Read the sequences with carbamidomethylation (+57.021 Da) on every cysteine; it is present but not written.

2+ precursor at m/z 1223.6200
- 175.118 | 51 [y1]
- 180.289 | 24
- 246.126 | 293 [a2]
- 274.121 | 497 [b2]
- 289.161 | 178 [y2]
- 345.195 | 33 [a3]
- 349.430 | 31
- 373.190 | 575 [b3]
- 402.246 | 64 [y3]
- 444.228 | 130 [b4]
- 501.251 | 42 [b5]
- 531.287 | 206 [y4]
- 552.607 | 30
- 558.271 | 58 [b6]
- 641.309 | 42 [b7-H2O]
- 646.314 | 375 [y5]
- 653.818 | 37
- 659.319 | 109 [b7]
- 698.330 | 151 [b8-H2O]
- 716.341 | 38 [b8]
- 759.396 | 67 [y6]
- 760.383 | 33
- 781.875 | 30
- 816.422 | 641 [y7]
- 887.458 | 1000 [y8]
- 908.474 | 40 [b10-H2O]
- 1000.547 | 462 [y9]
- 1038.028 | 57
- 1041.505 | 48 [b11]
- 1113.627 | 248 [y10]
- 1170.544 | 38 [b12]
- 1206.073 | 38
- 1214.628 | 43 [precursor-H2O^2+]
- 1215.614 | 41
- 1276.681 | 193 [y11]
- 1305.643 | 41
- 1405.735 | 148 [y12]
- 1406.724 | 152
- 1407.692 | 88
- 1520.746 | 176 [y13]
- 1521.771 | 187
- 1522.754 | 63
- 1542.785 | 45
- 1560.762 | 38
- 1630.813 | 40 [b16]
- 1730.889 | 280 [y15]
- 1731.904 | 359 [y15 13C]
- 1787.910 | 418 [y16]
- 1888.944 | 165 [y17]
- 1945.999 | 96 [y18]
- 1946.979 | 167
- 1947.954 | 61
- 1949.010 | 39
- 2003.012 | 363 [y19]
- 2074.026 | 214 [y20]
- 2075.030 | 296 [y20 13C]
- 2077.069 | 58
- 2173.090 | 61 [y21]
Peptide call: CLVAGGTGPLDEYLIAGIDEINR
Estimated confidence: very high, 99%
Modified residues: only the fixed ones | Calculated mass: 2445.2210 Da | Error: +1.8 ppm | Intensity explained: 87% | Backbone bonds with an ion: 20 of 22 | Taxon: Synechocystis sp. | Precursor neutral mass: 2445.225 Da | Order not shown by the fragments: C1-L2, P9-L10

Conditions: The origin of the sample is Synechocystis sp. PCC 6803 substr. GT-S. Recorded for this sample: treatment: BS3 chemical cross-linking. The protein sample was treated with trypsin for digestion. MS instrument: Q Exactive HF.